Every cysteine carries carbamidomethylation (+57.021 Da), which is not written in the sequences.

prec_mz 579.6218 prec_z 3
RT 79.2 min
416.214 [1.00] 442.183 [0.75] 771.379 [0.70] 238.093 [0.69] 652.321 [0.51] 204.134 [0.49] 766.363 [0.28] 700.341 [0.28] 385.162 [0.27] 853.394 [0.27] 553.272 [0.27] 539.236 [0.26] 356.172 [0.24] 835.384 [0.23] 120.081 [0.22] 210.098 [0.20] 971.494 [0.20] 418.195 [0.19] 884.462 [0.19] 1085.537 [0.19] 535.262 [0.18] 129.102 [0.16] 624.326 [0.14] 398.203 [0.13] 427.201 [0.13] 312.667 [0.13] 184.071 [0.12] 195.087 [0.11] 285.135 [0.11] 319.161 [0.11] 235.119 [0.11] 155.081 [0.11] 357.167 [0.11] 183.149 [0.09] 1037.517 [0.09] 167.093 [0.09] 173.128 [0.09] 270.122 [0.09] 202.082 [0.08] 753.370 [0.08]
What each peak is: y2 (204.134), y3 (319.161), y4 (416.214), y5 (553.272), y6 (700.341), y7 (771.379), y8 (884.462), y9 (971.494), y10 (1085.537), b2 (238.093), b3 (385.162), b4 (442.183), b5 (539.236), b5²⁺ (270.122), b6 (652.321), b7 (766.363), b8 (853.394), b8²⁺ (427.201), b10 (1037.517), y1-H2O (129.102), y4-H2O (398.203), y5-H2O (535.262), y7-H2O (753.370), b8-H2O (835.384), b8-H2O²⁺ (418.195), a2 (210.098), a3 (357.167), a6 (624.326), internal-GP (155.081), internal-NS-H2O (184.071), internal-NS (202.082), internal-HP (235.119), internal-HF (285.135), internal-AFH (356.172), imm(F) (120.081)
Ranking:
1. (carb)-GHFGPINSLAFHPDGK - 0.90
Monoisotopic mass: 1735.8431 Da
Share of listed intensity explained: 95%
Backbone bonds with an ion: 13 of 15
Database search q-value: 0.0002
Protein: Eukaryotic translation initiation factor 3 subunit I (LOC113494477, A0A7E5VK21)
Species: Trichoplusia ni
Observed mass: 1735.844 Da

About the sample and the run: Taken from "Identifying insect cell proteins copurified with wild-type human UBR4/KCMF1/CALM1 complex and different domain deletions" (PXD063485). Sample organism: Trichoplusia ni. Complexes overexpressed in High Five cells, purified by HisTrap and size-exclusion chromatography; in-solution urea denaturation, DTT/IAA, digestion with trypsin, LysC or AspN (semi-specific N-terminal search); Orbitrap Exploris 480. Recorded for this sample: strain: High Five cells; material: purified recombinant human UBR4/KCMF1/CALM1 complex with copurified insect proteins; extract: HisTrap affinity and size-exclusion purification. Peptides were generated by digestion with trypsin. Which instrument and fragmentation? Orbitrap Exploris 480 and HCD.